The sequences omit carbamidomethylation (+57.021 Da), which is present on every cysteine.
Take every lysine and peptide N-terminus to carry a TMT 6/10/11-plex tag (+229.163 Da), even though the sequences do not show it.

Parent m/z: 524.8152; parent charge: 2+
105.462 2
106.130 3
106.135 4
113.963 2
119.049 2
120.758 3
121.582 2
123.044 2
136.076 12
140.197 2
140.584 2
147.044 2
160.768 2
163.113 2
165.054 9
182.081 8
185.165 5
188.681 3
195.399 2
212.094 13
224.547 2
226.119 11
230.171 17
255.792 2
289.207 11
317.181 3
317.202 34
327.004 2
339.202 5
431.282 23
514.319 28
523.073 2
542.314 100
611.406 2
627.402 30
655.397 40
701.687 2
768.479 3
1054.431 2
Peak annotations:
mz,ion
182.081,y1
317.202,b1
542.314,b3
655.397,b4
768.479,b5
289.207,a1
514.319,a3
627.402,a4
226.119,internal-PQ
339.202,internal-PQL
136.076,imm Y
230.171,whole tag
Proposed peptides:
  SPQLLVY, 0.95
Modified residues: only the fixed ones; Chemical formula: C47[13C]4H82N9[15N]O13; Share of listed intensity explained: 74%; Cleavages seen: 5 of 6; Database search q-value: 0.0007; Precursor neutral mass: 1047.616 Da; Peptide ends: one end was not made by the enzyme

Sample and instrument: Sample from Homo sapiens. Sample details: strain: HEK293; material: cell lysate; treatment: anti-myc co-immunoprecipitation (PMP22 bait); extract: anti-myc immunoprecipitate; method: TMT 6-plex, MudPIT LC-MS/MS. enzyme=trypsin. Fragmentation technique: HCD.